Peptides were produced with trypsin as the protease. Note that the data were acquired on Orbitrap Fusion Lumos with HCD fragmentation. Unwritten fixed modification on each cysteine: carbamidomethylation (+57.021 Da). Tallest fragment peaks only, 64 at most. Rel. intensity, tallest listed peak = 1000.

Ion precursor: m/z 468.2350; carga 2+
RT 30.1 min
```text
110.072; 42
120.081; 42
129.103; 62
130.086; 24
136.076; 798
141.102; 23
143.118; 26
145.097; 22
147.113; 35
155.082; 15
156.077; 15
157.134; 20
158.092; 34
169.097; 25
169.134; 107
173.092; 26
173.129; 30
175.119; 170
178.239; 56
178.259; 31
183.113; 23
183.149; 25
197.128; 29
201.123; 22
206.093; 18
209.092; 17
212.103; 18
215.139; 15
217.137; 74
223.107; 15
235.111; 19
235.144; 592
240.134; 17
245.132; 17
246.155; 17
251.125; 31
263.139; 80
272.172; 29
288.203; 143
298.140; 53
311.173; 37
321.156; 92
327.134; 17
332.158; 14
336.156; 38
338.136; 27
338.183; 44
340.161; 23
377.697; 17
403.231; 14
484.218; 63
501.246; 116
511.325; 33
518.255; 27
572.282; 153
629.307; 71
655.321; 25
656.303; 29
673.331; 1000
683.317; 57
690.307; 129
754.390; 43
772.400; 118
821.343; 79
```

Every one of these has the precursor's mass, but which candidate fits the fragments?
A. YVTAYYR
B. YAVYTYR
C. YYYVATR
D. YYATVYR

Candidate A: YVTAYYR. For the b and y ions, the match counts are 7 for A, 4 for B, 3 for C and 4 for D.

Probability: 99%
Peak identities: immonium Y at 136.076; int(TA-CO) at 145.097; int(TA-H2O) at 155.082; y1-NH3 at 158.092; int(TA) at 173.092; int(VT-CO) at 173.129; y1 at 175.119; int(VT-H2O) at 183.113; int(VT) at 201.123; a2 at 235.144; b2-H2O at 245.132; b2 at 263.139; y2-NH3 at 321.156; int(YY) at 327.134; int(TAY) at 336.156; y2 at 338.183; y6-H2O 2+ at 377.697; y3-NH3 at 484.218; y3 at 501.246; y4 at 572.282; y5-H2O at 655.321; y5-NH3 at 656.303; y5 at 673.331; y6-H2O at 754.390; y6 at 772.400